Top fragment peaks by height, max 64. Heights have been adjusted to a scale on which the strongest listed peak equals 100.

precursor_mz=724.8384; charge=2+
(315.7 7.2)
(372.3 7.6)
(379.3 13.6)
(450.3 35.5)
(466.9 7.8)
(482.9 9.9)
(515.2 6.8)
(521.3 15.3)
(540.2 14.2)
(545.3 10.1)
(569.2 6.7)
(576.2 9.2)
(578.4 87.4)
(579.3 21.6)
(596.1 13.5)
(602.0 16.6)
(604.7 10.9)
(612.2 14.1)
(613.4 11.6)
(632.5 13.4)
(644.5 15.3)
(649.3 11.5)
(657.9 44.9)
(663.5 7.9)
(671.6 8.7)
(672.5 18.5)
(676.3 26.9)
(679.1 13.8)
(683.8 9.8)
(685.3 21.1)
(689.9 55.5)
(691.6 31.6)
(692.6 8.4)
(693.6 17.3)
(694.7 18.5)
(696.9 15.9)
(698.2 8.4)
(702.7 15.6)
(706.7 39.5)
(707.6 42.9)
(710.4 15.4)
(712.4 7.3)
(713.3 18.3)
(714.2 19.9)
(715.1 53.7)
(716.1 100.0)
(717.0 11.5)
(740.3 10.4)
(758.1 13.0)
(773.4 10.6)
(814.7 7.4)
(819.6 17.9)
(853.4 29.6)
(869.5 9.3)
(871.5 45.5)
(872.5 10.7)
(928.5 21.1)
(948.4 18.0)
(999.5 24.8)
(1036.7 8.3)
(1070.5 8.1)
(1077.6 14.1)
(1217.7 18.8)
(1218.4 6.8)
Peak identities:
| m/z | ion |
|---|---|
| 379.3 | y3+ |
| 450.3 | y4+ |
| 521.3 | y5+ |
| 578.4 | y6+ |
| 691.6 | y7+ |
| 819.6 | y8+ |
| 1077.6 | y10+ |
| 596.1 | y11++ |
| 372.3 | b3+ |
| 871.5 | b7+ |
| 928.5 | b8+ |
| 999.5 | b9+ |
| 1070.5 | b10+ |
| 1217.7 | b11+ |
| 612.2 | b5-H2O+ |
| 740.3 | b6-H2O+ |
| 853.4 | b7-H2O+ |
| 716.1 | prec-H2O++ |
| 579.3 | y6+ iso1 |
| 692.6 | y7+ iso1 |
| 872.5 | b7+ iso1 |
Rank 1: EEIEEQLGAAM[Oxidation]GR, 99%
Mods: oxidation on M11
Intensity explained: 43%
Bonds covered: 9 of 12
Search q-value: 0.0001
Precursor neutral mass: 1447.662 Da
Residues the ladder does not order: G12-R13

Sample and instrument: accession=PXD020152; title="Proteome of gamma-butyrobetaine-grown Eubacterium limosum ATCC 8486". Species of origin: Eubacterium limosum. The sample: strain: ATCC 8486; genome: CP019962.1; material: cells; treatment: gamma-butyrobetaine as growth substrate; dose: 50 mM; medium: defined anaerobic low salt medium. For digestion, trypsin was used. Instrument: Orbitrap Fusion. Fragment tolerance: 0.5 m/z.